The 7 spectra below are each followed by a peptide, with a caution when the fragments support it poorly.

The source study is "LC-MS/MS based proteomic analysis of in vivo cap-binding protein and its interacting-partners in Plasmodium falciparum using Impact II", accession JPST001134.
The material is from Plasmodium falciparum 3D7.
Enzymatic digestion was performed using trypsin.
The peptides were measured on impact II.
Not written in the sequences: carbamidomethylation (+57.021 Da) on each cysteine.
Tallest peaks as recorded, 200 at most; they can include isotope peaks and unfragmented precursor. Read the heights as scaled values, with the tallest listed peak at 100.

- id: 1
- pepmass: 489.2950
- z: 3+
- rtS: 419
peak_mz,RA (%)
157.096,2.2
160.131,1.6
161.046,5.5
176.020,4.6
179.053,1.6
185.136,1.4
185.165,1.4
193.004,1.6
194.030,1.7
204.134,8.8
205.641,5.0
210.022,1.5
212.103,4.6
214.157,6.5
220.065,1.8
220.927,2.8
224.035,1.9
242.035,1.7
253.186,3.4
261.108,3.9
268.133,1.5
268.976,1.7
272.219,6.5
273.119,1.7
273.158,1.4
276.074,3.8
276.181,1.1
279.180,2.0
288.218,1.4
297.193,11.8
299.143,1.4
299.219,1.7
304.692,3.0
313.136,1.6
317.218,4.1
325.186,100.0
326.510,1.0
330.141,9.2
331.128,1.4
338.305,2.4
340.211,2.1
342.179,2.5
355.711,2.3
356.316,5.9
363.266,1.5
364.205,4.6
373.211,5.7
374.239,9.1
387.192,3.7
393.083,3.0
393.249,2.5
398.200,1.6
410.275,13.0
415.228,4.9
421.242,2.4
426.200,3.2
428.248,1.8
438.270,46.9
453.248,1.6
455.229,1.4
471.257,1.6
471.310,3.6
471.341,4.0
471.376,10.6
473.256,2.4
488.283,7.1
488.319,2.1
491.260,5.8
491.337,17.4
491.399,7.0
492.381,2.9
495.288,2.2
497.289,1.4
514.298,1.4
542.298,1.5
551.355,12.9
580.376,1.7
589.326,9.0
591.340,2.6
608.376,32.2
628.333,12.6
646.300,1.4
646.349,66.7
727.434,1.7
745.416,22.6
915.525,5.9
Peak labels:
mz,ion
204.13,y2 +GK
317.22,y3 +I
374.24,y4 +G
589.33,y6 +TN
646.35,y7 +G
745.42,y8 +V
373.21,y8(2+)
915.53,y10 +GL
325.19,b3 +(+26)-LGQ
438.27,b4 +I
551.36,b5 +L
608.38,b6 +G
471.26,y5-17
364.21,y8-18(2+)
421.24,b4-17
297.19,a3
410.28,a4
157.10,internal VG
273.12,internal GTN
330.14,internal GTNG
342.18,internal NGIG
Peptide call: (+26)-LGQILGLVGTNGIGK [0.90]
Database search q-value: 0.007; Taxon: Plasmodium falciparum; Measured neutral mass: 1464.863 Da

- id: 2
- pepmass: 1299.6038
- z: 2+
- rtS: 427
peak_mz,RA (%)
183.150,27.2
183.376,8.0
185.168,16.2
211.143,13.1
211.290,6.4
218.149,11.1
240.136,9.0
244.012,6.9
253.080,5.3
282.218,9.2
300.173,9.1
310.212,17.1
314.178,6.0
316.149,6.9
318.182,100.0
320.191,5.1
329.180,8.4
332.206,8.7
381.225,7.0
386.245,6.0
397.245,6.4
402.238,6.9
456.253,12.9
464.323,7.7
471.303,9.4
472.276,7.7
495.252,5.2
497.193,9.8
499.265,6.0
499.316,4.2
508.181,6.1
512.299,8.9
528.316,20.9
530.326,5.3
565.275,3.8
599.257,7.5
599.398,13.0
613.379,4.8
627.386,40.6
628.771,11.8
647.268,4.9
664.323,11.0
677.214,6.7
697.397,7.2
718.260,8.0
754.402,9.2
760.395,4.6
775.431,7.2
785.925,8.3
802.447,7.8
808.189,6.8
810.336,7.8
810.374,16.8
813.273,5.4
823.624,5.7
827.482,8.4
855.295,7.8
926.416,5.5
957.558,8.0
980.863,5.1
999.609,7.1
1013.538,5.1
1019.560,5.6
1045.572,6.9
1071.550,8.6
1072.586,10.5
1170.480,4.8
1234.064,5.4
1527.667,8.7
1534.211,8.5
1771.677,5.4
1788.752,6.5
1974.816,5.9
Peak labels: -
Peptide call: unassigned
Measured neutral mass: 2597.193 Da

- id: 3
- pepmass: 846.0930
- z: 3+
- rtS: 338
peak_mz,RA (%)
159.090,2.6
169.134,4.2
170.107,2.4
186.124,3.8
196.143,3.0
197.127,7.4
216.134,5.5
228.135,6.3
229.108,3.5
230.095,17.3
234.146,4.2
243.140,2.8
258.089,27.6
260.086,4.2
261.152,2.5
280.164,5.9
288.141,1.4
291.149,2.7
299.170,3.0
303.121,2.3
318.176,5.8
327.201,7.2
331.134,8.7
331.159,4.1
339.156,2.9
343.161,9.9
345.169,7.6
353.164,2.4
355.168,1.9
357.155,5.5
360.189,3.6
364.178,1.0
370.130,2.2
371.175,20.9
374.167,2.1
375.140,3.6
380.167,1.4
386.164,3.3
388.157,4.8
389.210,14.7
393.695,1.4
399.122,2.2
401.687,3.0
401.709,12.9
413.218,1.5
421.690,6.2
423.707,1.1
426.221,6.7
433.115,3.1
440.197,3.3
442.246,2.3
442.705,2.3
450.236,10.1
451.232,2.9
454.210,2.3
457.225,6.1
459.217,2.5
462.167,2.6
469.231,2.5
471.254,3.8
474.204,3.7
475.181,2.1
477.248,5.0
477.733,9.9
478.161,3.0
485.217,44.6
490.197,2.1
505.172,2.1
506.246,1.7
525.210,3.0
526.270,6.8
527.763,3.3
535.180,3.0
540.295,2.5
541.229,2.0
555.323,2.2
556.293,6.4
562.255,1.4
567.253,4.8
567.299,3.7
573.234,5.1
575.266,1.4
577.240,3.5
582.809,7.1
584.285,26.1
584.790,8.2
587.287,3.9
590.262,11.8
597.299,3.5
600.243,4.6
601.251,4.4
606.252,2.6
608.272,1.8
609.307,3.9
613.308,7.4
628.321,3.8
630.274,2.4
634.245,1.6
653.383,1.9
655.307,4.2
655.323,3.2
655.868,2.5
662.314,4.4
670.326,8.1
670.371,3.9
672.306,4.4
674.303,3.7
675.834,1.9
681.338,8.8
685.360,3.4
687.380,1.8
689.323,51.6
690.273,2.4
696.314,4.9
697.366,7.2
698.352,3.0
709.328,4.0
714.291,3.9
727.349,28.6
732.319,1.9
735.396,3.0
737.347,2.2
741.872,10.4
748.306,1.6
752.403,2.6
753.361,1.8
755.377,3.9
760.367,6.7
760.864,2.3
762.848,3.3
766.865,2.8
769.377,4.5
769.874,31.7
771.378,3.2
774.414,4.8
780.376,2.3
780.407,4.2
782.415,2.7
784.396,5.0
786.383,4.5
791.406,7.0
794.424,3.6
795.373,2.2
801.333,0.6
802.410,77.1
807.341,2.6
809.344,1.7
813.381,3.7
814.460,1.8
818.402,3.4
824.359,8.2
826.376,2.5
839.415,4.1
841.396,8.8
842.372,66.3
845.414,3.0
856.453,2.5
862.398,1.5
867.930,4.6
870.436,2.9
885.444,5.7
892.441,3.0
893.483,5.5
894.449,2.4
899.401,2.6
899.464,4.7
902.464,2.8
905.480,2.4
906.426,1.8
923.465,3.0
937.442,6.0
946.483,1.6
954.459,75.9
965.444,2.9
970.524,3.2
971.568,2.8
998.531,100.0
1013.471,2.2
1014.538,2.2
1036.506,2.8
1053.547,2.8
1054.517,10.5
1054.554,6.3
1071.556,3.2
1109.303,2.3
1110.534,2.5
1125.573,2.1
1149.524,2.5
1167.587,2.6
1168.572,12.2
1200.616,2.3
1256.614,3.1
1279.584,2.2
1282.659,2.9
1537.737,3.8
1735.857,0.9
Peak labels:
mz,ion
261.15,y2 +NK
318.18,y3 +G
389.21,y4 +A
526.27,y5 +H
613.31,y6 +S
670.33,y7 +G
727.35,y8 +G
364.18,y8(2+)
842.37,y9 +N(deam)
421.69,y9(2+)
1054.52,y11 +VI
527.76,y11(2+)
1168.57,y12 +N
769.87,y15(2+) +PCL
867.93,y17(2+) +PV
216.13,b2 +KS
331.16,b3 +D
459.22,b4 +Q
590.26,b5 +M
689.32,b6 +V
345.17,b6(2+)
802.41,b7 +L
401.71,b7(2+)
899.46,b8 +P
450.24,b8(2+)
998.53,b9 +V
628.32,b11(2+) +PC
741.87,b13(2+) +LN
791.41,b14(2+) +V
905.48,b16(2+) +IN(deam)
709.33,y8-18
355.17,y8-18(2+)
824.36,y9-18
937.44,y10-18
469.23,y10-18(2+)
1036.51,y11-18
573.23,b5-17
672.31,b6-17
784.40,b7-18
675.83,b12-18(2+)
782.42,b14-18(2+)
774.41,a7
169.13,internal PV-28
197.13,internal PV
228.14,internal LN
230.10,internal PC-28
258.09,internal PC
327.20,internal LNV
343.16,internal IN(deam)GG
357.16,internal VPC
371.18,internal PCL
380.17,internal HAGN
454.21,internal PVPC
462.17,internal SDQM
474.20,internal DQMV
485.22,internal PCLN
584.29,internal PCLNV
681.34,internal PVPCLN
697.37,internal PCLNVI
Peptide call: KSDQMVLPVPCLNVIN(deam)GGSHAGNK [0.98]
Taxon: Plasmodium falciparum; Measured neutral mass: 2535.257 Da

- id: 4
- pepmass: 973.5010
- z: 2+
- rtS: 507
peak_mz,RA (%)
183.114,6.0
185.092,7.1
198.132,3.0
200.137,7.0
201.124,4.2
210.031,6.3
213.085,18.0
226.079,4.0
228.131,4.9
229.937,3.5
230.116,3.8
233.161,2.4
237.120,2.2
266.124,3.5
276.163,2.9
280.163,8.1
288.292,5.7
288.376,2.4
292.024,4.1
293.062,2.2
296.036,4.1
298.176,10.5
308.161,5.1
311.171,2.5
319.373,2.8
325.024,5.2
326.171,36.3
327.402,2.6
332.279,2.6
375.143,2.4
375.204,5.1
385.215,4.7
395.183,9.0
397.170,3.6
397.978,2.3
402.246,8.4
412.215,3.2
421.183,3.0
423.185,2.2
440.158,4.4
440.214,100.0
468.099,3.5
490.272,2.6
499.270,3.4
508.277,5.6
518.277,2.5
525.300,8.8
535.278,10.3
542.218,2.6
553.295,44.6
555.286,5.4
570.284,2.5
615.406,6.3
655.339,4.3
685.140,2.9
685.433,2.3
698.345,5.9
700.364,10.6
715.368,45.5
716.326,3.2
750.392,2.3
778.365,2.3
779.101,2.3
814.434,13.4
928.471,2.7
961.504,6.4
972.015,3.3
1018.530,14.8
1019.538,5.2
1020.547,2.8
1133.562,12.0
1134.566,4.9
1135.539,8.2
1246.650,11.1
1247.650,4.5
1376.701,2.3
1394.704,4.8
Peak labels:
mz,ion
402.25,y3 +NLR
715.37,y6 +PTD
814.43,y7 +V
961.50,y8 +F
1018.53,y9 +G
1133.56,y10 +D
1246.65,y11 +L
213.09,b2 +(+26)-EG
326.17,b3 +I
440.21,b4 +N
553.30,b5 +I
700.36,b6 +F
928.47,b8 +LD
385.22,y3-17
499.27,y4-18
698.35,y6-17
1376.70,y12-17
308.16,b3-18
423.19,b4-17
535.28,b5-18
185.09,a2
298.18,a3
412.22,a4
525.30,a5
200.14,internal IN-28
228.13,internal IN
375.20,internal NIF
1019.54,y9 M+1
1020.55,y9 M+2
1134.57,y10 M+1
1247.65,y11 M+1
Peptide call: (+26)-EGINIFLDGFVPTDNLR [0.90]
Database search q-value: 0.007; Taxon: Plasmodium falciparum; Measured neutral mass: 1944.987 Da

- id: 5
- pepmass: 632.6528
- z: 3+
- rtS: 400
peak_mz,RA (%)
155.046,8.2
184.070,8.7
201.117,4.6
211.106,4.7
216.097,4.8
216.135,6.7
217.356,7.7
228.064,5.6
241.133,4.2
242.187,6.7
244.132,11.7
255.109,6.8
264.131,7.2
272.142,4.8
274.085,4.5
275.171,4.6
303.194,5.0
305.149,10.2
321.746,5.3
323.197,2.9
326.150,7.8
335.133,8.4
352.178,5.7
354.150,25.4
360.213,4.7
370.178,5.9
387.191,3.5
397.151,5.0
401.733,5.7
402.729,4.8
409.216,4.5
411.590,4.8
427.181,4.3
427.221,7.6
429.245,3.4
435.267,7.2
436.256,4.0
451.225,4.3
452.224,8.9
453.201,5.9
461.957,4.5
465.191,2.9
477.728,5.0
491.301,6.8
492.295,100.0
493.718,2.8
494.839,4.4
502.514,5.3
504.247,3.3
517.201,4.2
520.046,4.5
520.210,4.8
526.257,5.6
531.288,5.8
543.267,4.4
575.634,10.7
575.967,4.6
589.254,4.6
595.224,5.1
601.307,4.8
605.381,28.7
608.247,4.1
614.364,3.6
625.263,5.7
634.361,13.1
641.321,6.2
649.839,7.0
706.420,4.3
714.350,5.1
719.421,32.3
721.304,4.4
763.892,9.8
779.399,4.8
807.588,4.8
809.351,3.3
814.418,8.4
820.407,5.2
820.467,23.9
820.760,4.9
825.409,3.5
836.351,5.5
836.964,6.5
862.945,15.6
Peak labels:
mz,ion
435.27,y3 +IFR
492.30,y4 +G
605.38,y5 +L
303.19,y5(2+)
719.42,y6 +N
360.21,y6(2+)
820.47,y7 +T
649.84,y11(2+)
714.35,y12(2+) +E
763.89,y13(2+) +V
814.42,y14(2+) +T
862.95,y15(2+) +P
575.63,y15(3+)
370.18,b4
401.73,y7-18(2+)
641.32,y11-17(2+)
155.05,b2-17
451.23,b5-18
241.13,a3
216.10,internal TN
427.22,internal PTVE
575.97,y15(3+) M+1
Peptide call: GNPTVEVDLETNLGIFR and a sodium ion in place of a proton (+21.982 Da), position not fixed by the fragments [0.90]
Taxon: Plasmodium falciparum; Measured neutral mass: 1894.937 Da

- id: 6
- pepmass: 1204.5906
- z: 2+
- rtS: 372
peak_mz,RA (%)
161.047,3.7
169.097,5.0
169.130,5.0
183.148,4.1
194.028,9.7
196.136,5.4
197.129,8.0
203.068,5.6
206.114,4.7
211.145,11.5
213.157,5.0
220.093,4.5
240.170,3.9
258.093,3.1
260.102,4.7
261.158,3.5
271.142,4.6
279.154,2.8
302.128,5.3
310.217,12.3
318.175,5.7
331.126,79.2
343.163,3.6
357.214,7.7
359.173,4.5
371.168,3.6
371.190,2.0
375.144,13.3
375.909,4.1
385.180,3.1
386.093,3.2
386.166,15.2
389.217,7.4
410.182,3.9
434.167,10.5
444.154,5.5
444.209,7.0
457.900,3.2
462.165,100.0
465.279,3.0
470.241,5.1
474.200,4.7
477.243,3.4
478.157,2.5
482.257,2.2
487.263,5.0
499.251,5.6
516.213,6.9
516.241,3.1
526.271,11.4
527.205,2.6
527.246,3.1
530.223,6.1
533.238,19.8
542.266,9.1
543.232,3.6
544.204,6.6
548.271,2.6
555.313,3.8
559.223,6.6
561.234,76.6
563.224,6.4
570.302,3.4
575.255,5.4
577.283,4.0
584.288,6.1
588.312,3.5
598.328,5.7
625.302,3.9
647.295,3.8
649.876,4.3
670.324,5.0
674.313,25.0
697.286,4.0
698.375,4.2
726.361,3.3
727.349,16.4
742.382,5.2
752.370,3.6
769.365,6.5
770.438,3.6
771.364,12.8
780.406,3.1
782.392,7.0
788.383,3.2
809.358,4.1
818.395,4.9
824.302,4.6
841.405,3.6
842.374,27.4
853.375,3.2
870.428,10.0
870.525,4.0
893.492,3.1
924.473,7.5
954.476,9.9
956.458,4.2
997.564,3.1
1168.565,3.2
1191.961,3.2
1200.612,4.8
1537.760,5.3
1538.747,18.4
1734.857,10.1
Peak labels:
mz,ion
261.16,y2 +NK
318.18,y3 +G
389.22,y4 +A
526.27,y5 +H
670.32,y7 +GS
727.35,y8 +G
842.37,y9 +N(deam)
1168.57,y12 +NVI
1538.75,y15 +PCL
1734.86,y17 +PV
924.47,y18(2+) +L
203.07,b2 +SD
331.13,b3 +Q
462.17,b4 +M
561.23,b5 +V
674.31,b6 +L
771.36,b7 +P
870.43,b8 +V
444.15,b4-18
543.23,b5-18
544.20,b5-17
434.17,a4
533.24,a5
183.15,internal LP-28
197.13,internal PV
211.15,internal LP
343.16,internal IN(deam)GG
359.17,internal QMV
470.24,internal VPCL
474.20,internal DQMV
584.29,internal PCLNV
Peptide call: SDQMVLPVPCLNVIN(deam)GGSHAGNK [0.90]; SDQMVLPVPCLN(deam)VINGGSHAGNK [0.10]
The doubt is over which residue is modified.
Taxon: Plasmodium falciparum; Measured neutral mass: 2407.167 Da

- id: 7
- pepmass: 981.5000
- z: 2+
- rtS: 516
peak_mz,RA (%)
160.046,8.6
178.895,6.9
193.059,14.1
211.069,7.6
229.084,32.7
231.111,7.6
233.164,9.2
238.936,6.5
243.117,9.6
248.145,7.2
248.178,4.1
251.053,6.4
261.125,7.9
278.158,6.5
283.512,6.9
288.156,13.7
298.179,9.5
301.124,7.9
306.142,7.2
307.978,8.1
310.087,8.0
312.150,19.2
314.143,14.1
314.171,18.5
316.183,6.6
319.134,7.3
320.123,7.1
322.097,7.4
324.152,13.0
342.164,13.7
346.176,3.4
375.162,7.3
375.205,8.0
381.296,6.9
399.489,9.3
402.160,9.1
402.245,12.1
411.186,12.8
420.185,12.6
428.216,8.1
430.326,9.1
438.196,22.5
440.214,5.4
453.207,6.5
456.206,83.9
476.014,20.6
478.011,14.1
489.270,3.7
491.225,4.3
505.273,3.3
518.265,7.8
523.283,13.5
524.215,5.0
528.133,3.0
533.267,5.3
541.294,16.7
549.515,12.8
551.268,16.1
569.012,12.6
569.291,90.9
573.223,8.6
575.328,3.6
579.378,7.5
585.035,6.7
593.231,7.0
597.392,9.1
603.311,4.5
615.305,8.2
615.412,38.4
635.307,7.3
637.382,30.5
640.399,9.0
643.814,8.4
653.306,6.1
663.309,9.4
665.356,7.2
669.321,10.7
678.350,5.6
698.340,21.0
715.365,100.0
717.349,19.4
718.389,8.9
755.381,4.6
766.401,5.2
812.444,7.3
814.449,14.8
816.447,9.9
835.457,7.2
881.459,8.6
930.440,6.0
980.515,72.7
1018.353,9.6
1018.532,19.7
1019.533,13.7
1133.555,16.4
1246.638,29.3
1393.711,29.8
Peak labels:
mz,ion
402.25,y3 +NLR
715.37,y6 +PTD
814.45,y7 +V
1018.53,y9 +GF
1133.56,y10 +D
1246.64,y11 +L
1393.71,y12 +F
229.08,b2 +(ac)-EG
342.16,b3 +I
456.21,b4 +N
569.29,b5 +I
615.31,y11-17(2+)
211.07,b2-18
324.15,b3-18
438.20,b4-18
698.34,b6-18
314.17,a3
541.29,a5
320.12,internal DGF
489.27,internal IFLD
1019.53,y9 M+1
Peptide call: (ac)-EGINIFLDGFVPTDNLR [0.90]
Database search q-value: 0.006; Taxon: Plasmodium falciparum; Measured neutral mass: 1960.985 Da